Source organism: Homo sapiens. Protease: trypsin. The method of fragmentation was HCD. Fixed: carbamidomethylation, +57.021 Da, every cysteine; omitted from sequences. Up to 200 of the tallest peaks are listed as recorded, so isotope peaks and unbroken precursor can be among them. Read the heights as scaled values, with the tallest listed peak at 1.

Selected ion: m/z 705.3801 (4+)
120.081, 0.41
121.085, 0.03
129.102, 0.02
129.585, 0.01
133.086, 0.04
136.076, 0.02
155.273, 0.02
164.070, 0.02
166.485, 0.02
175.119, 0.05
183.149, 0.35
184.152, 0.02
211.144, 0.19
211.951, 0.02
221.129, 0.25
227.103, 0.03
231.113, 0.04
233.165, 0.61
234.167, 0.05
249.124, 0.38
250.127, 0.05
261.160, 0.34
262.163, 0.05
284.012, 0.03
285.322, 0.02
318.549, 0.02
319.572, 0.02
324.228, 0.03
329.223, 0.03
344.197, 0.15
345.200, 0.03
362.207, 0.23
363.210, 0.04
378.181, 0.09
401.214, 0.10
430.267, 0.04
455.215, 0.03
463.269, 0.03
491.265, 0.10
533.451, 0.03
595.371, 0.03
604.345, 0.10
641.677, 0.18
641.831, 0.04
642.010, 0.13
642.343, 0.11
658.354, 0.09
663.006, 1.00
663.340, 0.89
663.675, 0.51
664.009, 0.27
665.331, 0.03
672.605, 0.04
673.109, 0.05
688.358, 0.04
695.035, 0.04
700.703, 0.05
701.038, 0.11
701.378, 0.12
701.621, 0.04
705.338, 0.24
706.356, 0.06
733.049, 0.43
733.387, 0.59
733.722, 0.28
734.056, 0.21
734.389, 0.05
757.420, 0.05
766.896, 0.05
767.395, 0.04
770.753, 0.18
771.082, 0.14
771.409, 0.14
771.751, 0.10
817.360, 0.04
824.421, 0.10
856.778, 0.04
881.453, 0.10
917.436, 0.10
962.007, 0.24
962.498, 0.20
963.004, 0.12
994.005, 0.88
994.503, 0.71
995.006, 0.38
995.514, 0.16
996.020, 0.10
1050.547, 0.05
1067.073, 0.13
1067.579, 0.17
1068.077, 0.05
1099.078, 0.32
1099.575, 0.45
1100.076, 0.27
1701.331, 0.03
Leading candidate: LFTFLPLPEIDHIM[Oxidation]QLHVKEPER - secure, 99%
Formula: C131H204N32O35S
Intensity explained: 83%
Backbone bonds with an ion: 13 of 22
Protein: Tyrosine--tRNA ligase, mitochondrial (YARS2, Q9Y2Z4)
Location: 320-342
Organism: Homo sapiens
Precursor neutral mass: 2817.491 Da
Residues whose order the peaks leave open: L1-F2, P8-I10, H12-I13, M14-H17, K19-E20, P21-E22
Peaks accounted for: 120.08 immonium F, 121.09 immonium F 13C, 175.12 y(1), 183.15 LP-CO internal, 184.15 LP-CO internal 13C, 211.14 LP internal, 221.13 FT-CO internal, 227.10 PE internal, 231.11 FT-H2O internal, 233.17 a(2), 234.17 a(2) 13C, 249.12 FT internal, 250.13 FT internal 13C, 261.16 b(2), 262.16 b(2) 13C, 324.23 LPL internal, 344.20 b(3)-H2O, 345.20 b(3)-H2O 13C, 362.21 b(3), 363.21 b(3) 13C, 401.21 y(3), 455.22 PEID internal, 491.27 b(4)-H2O, 604.35 b(5)-H2O, 641.83 y(10)++, 658.35 y(5), 663.01 y(16)+++, 663.34 y(16)+++ 13C, 663.68 y(16)+++ 13C2, 664.01 y(16)+++ 13C3, 700.70 y(17)+++, 701.04 y(17)+++ 13C, 701.38 y(17)+++ 13C2, 733.05 y(18)+++, 733.39 y(18)+++ 13C, 733.72 y(18)+++ 13C2, 734.06 y(18)+++ 13C3, 757.42 y(6), 766.90 y(12)++, 767.40 y(12)++ 13C, 770.75 y(19)+++, 771.08 y(19)+++ 13C, 824.42 y(13)++, 962.01 y(16)-CH4SO++, 994.01 y(16)++, 994.50 y(16)++ 13C, 995.01 y(16)++ 13C2, 995.51 y(16)++ 13C3, 1050.55 y(17)++, 1067.07 y(18)-CH4SO++, 1067.58 y(18)-CH4SO++ 13C, 1068.08 y(18)-CH4SO++ 13C2, 1099.08 y(18)++, 1099.58 y(18)++ 13C, 1100.08 y(18)++ 13C2